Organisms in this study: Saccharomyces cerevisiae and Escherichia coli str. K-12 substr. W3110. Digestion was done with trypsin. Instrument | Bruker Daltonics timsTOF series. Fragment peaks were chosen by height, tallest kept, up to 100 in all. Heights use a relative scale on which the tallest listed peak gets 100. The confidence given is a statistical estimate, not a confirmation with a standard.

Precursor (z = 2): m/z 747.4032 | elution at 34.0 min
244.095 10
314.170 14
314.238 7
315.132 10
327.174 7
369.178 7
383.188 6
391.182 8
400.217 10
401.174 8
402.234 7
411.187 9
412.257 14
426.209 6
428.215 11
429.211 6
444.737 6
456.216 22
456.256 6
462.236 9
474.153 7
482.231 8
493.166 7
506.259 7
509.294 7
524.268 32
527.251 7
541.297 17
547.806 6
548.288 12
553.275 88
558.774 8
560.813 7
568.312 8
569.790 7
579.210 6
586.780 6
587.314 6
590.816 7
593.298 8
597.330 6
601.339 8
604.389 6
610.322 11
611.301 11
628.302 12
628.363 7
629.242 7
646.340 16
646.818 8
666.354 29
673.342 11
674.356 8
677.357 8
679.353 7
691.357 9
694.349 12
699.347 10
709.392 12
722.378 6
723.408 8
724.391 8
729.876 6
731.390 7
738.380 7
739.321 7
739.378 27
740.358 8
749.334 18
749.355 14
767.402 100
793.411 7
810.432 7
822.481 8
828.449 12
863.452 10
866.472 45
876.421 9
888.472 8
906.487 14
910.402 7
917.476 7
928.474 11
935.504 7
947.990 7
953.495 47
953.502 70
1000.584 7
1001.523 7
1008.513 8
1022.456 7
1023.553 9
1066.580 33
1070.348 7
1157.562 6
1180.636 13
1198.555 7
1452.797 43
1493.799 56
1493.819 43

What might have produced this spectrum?
LAENLSVTLPAASHA - 99%

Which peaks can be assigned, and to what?
- y8, 767.40
- y6, 553.28
- y10, 953.50
- prec, 1493.80
- y9, 866.47
- y11, 1066.58
- b5-NH3, 524.27
- y7, 666.35
- y5, 456.22
- b5, 541.30
- y13-H2O(2+), 646.34
- b3, 314.17
- b12, 1180.64
- b8, 828.45
- b7-H2O, 709.39
- b6-H2O, 610.32
- b4, 428.22
- b6-NH3, 611.30
- a4, 400.22
- b4-NH3, 411.19
- y13-NH3(2+), 646.82
- y10-H2O, 935.50
- y12(2+), 590.82
- b8-H2O, 810.43

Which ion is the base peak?
What appears at m/z 767.402 is y8, namely the last 8 residues (TLPAASHA), charge 1+.

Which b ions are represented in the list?
b3, b4, b5, b8 and b12.